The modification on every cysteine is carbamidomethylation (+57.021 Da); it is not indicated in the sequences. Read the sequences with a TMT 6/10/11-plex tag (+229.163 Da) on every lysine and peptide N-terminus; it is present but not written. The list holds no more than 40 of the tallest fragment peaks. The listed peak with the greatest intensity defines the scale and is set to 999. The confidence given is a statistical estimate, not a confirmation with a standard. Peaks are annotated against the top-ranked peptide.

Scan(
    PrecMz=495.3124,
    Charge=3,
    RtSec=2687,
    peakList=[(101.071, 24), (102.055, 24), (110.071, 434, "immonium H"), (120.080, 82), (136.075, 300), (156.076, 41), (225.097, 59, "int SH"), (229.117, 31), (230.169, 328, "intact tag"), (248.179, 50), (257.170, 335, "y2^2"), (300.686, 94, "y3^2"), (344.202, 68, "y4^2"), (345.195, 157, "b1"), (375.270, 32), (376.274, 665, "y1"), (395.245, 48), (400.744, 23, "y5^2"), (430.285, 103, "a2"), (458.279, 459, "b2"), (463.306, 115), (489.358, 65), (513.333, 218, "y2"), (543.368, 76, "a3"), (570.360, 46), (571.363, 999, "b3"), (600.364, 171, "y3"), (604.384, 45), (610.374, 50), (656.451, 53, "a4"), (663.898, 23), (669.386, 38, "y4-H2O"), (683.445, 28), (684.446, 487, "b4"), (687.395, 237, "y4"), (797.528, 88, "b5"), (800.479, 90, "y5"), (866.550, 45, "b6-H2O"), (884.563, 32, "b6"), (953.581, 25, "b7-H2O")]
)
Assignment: DILILSSHK
Confidence: 0.99
Mods: only the fixed ones; Calculated mass: 1482.9176 Da; Precursor mass error: -1.5 ppm; Matched intensity: 84%; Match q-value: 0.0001; Organism: Homo sapiens; Measured neutral mass: 1482.915 Da; Residues the ladder does not order: none

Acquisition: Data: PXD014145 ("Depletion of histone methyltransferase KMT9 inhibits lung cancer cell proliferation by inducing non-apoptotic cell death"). Material from Homo sapiens was analysed. Recorded for this sample: strain: A549; material: cells; time: 3 days after transfection; medium: DMEM with 10% fetal calf serum; mixed conditions: siControl and siKMT9alpha knock-down, 4 replicates each. Digestion: trypsin. Instrument and fragmentation method: Q Exactive, HCD.